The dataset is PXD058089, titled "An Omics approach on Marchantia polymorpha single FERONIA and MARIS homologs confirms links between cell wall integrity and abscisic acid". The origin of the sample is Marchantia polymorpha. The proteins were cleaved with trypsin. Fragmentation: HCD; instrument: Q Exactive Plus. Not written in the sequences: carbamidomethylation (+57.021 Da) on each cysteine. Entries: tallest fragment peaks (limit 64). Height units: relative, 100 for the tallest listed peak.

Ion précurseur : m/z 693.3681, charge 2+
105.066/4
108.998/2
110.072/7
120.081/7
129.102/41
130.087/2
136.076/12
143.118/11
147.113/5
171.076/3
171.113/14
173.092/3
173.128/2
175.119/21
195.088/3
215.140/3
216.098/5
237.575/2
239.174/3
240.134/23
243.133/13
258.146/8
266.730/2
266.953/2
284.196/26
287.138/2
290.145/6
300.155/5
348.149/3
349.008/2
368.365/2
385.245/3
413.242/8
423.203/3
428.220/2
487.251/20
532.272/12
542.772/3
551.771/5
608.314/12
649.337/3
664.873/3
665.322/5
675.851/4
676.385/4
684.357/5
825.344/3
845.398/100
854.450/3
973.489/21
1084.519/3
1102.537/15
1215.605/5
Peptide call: GLLEKPTDLEDR (99%)
Molecular formula: C59H100N16O22 | Calculated mass: 1384.7198 Da | Mass error: +1.3 ppm | Matched intensity: 69% | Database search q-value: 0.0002 | Source protein: Fungal lipase-type domain-containing protein (AXG93_2507s1080, A0A176W815) | Order taken from the database: G1-L2, P6-D8, L9-E10
What each peak is: a2 143.118, b2 171.113, y1 175.119, int(LE-28) 215.140, int(EK-18) 240.134, int(LE) 243.133, int(EK) 258.146, b3 284.196, y2 290.145, a4 385.245, b4 413.242, y7^2 423.203, y8^2 487.251, y4 532.272, y9-18^2 542.772, y9^2 551.771, y10^2 608.314, precursor-18^2 684.357, y7 845.398, y8 973.489, y9-18 1084.519, y9 1102.537